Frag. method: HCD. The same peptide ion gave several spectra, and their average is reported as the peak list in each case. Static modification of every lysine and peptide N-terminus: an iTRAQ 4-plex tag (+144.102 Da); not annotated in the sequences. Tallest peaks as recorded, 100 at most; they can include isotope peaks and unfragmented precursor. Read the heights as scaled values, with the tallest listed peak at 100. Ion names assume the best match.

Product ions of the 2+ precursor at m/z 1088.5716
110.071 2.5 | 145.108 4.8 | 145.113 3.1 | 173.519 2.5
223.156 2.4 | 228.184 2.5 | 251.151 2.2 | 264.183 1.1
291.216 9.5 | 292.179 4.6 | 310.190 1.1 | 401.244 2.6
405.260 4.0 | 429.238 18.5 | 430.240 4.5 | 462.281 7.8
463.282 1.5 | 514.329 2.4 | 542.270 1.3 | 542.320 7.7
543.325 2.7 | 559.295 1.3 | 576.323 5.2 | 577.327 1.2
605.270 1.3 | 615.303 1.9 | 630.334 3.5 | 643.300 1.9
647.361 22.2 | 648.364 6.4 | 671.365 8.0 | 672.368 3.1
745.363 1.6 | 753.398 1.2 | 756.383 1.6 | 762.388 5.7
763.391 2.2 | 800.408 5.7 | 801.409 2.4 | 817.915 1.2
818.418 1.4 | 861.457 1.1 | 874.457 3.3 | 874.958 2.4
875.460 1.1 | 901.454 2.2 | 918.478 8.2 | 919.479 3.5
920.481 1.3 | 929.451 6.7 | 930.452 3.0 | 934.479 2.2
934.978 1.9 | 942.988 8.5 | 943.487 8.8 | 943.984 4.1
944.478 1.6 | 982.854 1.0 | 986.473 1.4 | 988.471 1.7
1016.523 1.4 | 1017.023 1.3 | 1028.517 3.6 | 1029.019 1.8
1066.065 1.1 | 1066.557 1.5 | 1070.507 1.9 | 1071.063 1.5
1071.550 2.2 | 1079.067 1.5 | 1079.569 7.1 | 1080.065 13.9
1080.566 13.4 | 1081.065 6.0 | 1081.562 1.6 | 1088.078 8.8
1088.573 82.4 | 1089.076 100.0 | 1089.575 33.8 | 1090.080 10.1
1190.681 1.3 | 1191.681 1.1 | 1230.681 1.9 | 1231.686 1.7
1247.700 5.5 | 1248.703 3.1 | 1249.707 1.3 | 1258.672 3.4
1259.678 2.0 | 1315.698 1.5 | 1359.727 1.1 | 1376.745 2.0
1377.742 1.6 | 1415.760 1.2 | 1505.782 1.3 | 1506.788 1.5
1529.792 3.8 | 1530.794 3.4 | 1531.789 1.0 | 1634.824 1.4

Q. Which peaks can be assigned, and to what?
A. y1+ at 291.216; y2+ at 405.260; y3+ at 462.281; y4+ at 576.323; y5+ at 647.361; y6+ at 762.388; y7+ at 861.457; y8+ at 918.478; y9+ at 1190.681; y10+ at 1247.700; y11+ at 1376.745; y12+ at 1505.782; y12++ at 753.398; y13+ at 1634.824; y13++ at 817.915; y14++ at 874.457; y15++ at 942.988; b1+ at 292.179; b2+ at 429.238; b3+ at 542.320; b4+ at 671.365; b5+ at 800.408; b6+ at 929.451; b7+ at 986.473; b8+ at 1258.672; b9+ at 1315.698; b11+ at 1529.792; y4-NH3+ at 559.295; y5-NH3+ at 630.334; y6-NH3+ at 745.363; y8-NH3+ at 901.454; y10-NH3+ at 1230.681; y11-NH3+ at 1359.727; a1+ at 264.183; a2+ at 401.244; a3+ at 514.329; p-H2O++ at 1079.569; p-NH3++ at 1080.065; p++ at 1088.573; HI-CO internal at 223.156; HI internal at 251.151; H immonium at 110.071; tag ion at 145.108; b2+ M+1 at 430.240; y3+ M+1 at 463.282; b3+ M+1 at 543.325; y4+ M+1 at 577.327; y5+ M+1 at 648.364; b4+ M+1 at 672.368; y6+ M+1 at 763.391; b5+ M+1 at 801.409; y13++ M+1 at 818.418; y14++ M+1 at 874.958; y14++ M+2 at 875.460; y8+ M+1 at 919.479; y8+ M+2 at 920.481; b6+ M+1 at 930.452; y15++ M+1 at 943.487; y15++ M+2 at 943.984; y15++ M+3 at 944.478; p-NH3++ M+1 at 1080.566; p-NH3++ M+2 at 1081.065; p-NH3++ M+3 at 1081.562; p++ M+1 at 1089.076; p++ M+2 at 1089.575; p++ M+3 at 1090.080; y9+ M+1 at 1191.681; y10-NH3+ M+1 at 1231.686; y10+ M+1 at 1248.703; y10+ M+2 at 1249.707; b8+ M+1 at 1259.678; y11+ M+1 at 1377.742; y12+ M+1 at 1506.788; b11+ M+1 at 1530.794; b11+ M+2 at 1531.789

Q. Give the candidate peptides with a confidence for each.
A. {"FHIEEEGKGVDANGNK": "secure"}